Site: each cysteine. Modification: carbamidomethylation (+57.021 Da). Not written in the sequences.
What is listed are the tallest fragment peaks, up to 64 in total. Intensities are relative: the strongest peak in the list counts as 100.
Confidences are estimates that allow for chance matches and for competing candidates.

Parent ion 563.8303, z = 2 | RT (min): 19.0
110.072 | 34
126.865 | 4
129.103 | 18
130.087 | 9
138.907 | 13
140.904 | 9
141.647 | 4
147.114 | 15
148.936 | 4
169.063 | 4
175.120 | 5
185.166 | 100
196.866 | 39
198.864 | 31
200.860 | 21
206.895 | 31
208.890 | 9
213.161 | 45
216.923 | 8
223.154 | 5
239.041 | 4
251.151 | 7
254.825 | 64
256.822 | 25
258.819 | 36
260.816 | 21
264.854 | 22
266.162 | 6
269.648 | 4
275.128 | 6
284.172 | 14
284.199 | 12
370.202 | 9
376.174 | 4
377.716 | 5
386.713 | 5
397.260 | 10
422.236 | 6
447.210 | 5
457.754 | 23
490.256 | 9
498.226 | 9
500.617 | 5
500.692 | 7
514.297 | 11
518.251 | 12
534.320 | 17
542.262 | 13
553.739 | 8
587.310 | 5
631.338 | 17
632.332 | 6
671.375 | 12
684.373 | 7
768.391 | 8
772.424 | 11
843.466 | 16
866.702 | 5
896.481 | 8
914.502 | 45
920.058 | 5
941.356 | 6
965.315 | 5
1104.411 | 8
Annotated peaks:
y(1) +K	147.11
y(2) +H	284.17
y(3) +L	397.26
y(4) +H	534.32
y(5) +H	671.38
y(6) +T	772.42
y(6)²⁺	386.71
y(7) +A	843.47
y(7)²⁺	422.24
y(8) +A	914.50
y(8)²⁺	457.75
y(9)²⁺ +I	514.30
b(2) +VI	213.16
b(3) +A	284.20
y(1)-H2O	129.10
y(1)-NH3	130.09
y(2)-H2O	266.16
y(6)-H2O²⁺	377.72
y(8)-H2O	896.48
a(2)	185.17
HL internal	251.15
HH internal	275.13
THH internal	376.17
ATHH internal	447.21
immonium H	110.07
Putative peptide: VIAATHHLHK
Confidence: 0.99
Modifications: none | Calculated monoisotopic mass: 1125.6407 Da | Error: +4.7 ppm | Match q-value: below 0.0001 | Species: Candida albicans | Precursor neutral mass: 1125.646 Da | Order not shown by the fragments: none

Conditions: Sample origin: Candida albicans. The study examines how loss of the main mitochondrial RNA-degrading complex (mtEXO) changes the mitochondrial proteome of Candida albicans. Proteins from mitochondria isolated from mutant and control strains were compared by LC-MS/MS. Sample conditions: material: isolated mitochondria; extract: FASP trypsin digest. The enzyme used for digestion was trypsin. MS/MS on LTQ Orbitrap Elite, fragmentation by HCD.